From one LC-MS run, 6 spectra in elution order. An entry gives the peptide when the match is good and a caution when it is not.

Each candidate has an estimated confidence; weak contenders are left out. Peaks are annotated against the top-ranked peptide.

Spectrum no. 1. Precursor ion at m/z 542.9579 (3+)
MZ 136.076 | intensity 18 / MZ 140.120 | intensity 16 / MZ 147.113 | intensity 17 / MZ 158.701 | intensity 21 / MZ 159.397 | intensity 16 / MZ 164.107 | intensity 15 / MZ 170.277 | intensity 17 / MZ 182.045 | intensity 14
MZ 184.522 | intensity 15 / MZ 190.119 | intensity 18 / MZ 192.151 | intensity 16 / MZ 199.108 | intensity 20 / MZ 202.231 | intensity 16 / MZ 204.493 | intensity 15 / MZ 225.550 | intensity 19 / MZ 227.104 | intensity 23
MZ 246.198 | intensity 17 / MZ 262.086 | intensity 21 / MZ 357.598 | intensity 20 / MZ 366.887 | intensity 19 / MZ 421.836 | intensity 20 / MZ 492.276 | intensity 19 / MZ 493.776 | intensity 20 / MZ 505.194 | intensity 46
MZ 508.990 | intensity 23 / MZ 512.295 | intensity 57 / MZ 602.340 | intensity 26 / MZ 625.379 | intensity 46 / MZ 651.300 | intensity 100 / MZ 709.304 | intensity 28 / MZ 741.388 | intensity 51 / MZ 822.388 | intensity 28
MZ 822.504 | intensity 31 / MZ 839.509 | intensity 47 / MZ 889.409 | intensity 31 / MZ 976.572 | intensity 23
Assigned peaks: y1 = 147.11; y5 = 651.30; y7 = 889.41; b4 = 512.30; b5 = 625.38; b7 = 839.51; b8 = 976.57; PEYD internal = 505.19; imm. Y = 136.08
Suggested sequence: RINQLITHPEYDK [confident]

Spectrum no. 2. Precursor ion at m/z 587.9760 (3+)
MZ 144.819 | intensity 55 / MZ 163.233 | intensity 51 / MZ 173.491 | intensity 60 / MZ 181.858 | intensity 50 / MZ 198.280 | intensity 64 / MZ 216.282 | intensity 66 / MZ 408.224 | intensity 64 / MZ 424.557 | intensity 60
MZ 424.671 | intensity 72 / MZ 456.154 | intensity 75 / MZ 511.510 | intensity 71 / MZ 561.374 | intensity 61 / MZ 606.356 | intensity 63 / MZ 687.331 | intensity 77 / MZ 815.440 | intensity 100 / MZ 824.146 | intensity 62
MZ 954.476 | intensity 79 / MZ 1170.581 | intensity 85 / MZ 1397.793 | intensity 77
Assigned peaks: y7 = 815.44; y7 2+ = 408.22; b6 = 687.33
Suggested sequence: KDEINSFLSQNPNKK [tentative]

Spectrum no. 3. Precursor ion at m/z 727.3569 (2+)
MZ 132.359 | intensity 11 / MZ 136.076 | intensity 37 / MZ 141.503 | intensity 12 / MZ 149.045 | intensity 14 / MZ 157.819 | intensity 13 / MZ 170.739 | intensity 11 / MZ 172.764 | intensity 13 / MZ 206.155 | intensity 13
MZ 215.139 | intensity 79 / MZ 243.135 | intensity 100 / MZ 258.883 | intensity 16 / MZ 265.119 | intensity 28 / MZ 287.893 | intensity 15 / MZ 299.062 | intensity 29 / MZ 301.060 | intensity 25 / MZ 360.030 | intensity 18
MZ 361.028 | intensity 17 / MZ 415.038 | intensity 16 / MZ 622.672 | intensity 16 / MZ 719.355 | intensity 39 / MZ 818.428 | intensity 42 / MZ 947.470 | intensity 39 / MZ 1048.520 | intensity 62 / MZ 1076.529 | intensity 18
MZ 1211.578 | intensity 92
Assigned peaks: y6 = 719.36; y7 = 818.43; y8 = 947.47; y9 = 1048.52; y10 = 1211.58; b2 = 243.14; a2 = 215.14; YT internal = 265.12; imm. Y = 136.08
Suggested sequence: IEYTEVENETVK [fairly confident]

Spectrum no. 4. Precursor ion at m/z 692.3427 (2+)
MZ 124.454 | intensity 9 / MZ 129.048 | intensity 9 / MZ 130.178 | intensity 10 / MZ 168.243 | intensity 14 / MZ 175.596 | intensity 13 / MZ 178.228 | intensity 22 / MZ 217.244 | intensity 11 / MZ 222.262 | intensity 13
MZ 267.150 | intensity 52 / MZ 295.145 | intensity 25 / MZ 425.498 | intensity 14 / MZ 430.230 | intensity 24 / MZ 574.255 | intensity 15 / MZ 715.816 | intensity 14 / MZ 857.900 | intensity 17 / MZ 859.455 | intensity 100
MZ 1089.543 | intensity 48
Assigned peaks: y8 = 859.46; y8 2+ = 430.23; y10 = 1089.54; b2 = 295.15; a2 = 267.15
Suggested sequence: FFTEPNSTEALK [tentative]

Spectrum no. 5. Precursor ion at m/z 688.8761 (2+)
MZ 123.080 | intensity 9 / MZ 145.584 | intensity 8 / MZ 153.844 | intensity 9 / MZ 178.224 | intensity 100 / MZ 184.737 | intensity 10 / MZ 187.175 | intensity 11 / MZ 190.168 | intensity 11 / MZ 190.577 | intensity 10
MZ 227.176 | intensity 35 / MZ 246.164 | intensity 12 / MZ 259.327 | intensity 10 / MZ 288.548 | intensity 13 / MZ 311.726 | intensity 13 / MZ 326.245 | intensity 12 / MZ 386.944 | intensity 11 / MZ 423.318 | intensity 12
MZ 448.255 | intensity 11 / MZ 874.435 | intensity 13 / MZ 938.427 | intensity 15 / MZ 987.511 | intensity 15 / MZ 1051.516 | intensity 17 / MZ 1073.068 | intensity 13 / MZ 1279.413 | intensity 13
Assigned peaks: y9 = 938.43; y10 = 1051.52; b2 = 227.18; b3 = 326.25; y10-CH4SO = 987.51
Suggested sequence: LLVIGVSM(+15.99)ASENK [fairly confident]

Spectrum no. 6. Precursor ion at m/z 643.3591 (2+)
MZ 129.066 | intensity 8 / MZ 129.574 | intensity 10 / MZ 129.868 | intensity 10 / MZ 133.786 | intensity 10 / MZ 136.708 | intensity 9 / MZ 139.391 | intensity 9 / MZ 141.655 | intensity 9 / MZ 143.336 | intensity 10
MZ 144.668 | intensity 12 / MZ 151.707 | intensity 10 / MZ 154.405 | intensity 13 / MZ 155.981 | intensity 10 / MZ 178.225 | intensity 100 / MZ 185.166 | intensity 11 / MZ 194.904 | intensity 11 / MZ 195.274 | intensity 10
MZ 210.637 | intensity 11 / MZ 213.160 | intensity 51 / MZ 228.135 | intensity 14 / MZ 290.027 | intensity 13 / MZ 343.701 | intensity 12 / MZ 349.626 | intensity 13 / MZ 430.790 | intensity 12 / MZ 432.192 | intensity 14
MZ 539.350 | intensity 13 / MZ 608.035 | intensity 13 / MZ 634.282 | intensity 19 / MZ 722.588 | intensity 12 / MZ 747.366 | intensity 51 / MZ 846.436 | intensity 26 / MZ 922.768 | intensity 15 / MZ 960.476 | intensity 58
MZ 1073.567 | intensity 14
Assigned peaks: y5 = 634.28; y6 = 747.37; y7 = 846.44; y8 = 960.48; y9 = 1073.57; b2 = 213.16; a2 = 185.17
Suggested sequence: VLINVIDESQR [confident]

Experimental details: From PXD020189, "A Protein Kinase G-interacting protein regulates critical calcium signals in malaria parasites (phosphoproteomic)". Derived from Plasmodium berghei ANKA. Sample details: strain: ANKA. Enzymatic digestion was performed using trypsin. For these measurements the instrument was Orbitrap Fusion Lumos.